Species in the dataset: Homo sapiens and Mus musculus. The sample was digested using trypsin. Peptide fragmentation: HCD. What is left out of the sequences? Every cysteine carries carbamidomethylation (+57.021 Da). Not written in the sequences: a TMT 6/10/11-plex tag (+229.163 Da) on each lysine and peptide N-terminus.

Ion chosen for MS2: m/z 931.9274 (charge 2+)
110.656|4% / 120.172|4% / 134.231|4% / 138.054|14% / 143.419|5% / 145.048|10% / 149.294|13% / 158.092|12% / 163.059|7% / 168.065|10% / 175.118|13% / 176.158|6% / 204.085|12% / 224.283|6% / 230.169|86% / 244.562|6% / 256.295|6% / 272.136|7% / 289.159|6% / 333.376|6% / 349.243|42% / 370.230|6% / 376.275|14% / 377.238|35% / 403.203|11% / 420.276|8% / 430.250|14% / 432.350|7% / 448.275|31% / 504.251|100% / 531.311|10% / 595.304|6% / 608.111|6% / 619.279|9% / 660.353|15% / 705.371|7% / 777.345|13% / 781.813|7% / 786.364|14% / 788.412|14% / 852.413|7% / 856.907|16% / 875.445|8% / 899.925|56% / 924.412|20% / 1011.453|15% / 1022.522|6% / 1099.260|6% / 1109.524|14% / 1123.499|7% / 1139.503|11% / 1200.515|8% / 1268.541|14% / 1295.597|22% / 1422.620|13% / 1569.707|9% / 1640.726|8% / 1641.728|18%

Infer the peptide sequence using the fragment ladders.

The precursor, m/z 931.9274 with charge state 2+, has neutral mass 1861.840 Da.

y fragments, read from the C-terminus, starting with one water and one proton (19.018):
y1 175.118: +156.100 = R
y? 289.159: +114.041 = a mass that would fit N, or G + G
y? 403.203: +114.044 = a mass that would fit N, or G + G
y? 504.251: +101.048 = T
y? 619.279: +115.028 = D
y? 777.345: +158.066 = a gap (could be A + S, or G + T, in either order)
y? 924.412: +147.067 = F
y? 1011.453: +87.041 = S
y? 1139.503: +128.050 = Q
y? 1268.541: +129.038 = E
The whole peptide (MH+) lies 594.31 above the last y ion, matching residues left unassigned

b ions read from the N-terminal end; the starting point is a proton (1.007):
b1 377.238: +376.231 = F with the terminal +229.16
b2 448.275: +71.037 = A
b3 595.304: +147.029 = M(+15.99)
b5 852.413: +257.109 = a gap (could be A + W, or E + Q, in either order)

Result: FAM[+15.9949]EQSF[158.066 Da]DT[114.044 Da][114.041 Da]R, incomplete where a mass is shown.

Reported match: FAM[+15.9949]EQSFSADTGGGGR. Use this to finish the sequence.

SA accounts for the 158.066 gap (calc. 158.069).
GG accounts for the 114.044 gap (calc. 114.043).
GG accounts for the 114.041 gap (calc. 114.043).
Peptide mass: 1861.847 Da (calculated).

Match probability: 99%
Fragment annotation:
504.251: y6+
230.169: tag ion
899.925: p-CH4SO++
349.243: a1+
377.238: b1+
448.275: b2+
1295.597: b10-CH4SO+
924.412: y10+
660.353: b4-CH4SO+
1011.453: y11+
788.412: b5-CH4SO+
1268.541: y13+
175.118: y1+
1422.620: y15-CH4SO+
777.345: y9+
158.092: y1-NH3+
403.203: y5+
1139.503: y12+
531.311: b3-CH4SO+
619.279: y7+
420.276: a2+
875.445: b6-CH4SO+
272.136: y3-NH3+
852.413: b5+
289.159: y3+
595.304: b3+